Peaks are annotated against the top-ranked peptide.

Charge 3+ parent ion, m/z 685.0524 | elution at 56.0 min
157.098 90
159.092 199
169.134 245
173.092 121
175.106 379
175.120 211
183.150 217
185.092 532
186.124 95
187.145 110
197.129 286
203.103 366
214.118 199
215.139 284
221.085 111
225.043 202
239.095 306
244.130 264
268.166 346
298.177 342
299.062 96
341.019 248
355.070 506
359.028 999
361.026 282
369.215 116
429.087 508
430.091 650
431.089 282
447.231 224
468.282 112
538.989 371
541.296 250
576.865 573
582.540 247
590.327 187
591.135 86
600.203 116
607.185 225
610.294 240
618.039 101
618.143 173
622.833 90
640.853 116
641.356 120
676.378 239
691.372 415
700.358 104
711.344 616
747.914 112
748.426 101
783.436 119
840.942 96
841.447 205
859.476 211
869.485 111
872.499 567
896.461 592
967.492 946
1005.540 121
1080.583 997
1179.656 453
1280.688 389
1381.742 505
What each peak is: internal TA at 173.092, a2+ at 175.106, y1+ at 175.120, b2-H2O+ at 185.092, internal TL-CO at 187.145, internal TL-H2O at 197.129, b2+ at 203.103, internal TL at 215.139, internal TAA at 244.130, b3-H2O+ at 298.177, y5+ at 447.231, b6-H2O+ at 541.296, y11++ at 590.327, y6+ at 610.294, y12++ at 640.853, y12++ isotope at 641.356, y13++ at 691.372, y7+ at 711.344, y14++ at 747.914, y15++ at 783.436, y17++ at 869.485, y8+ at 896.461, y9+ at 967.492, y10+ at 1080.583, y11+ at 1179.656, y12+ at 1280.688, y13+ at 1381.742
Best match: TTLTAAITTVLAK[Carbamidomethyl]TYGGSAR (prob. 0.90)
Precursor mass error: +6.7 ppm
Matched intensity: 50%
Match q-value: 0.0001
Neutral mass: 2052.135 Da

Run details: The proteins underwent trypsin digestion. Instrument used: Q Exactive HF. Fragmentation used: HCD.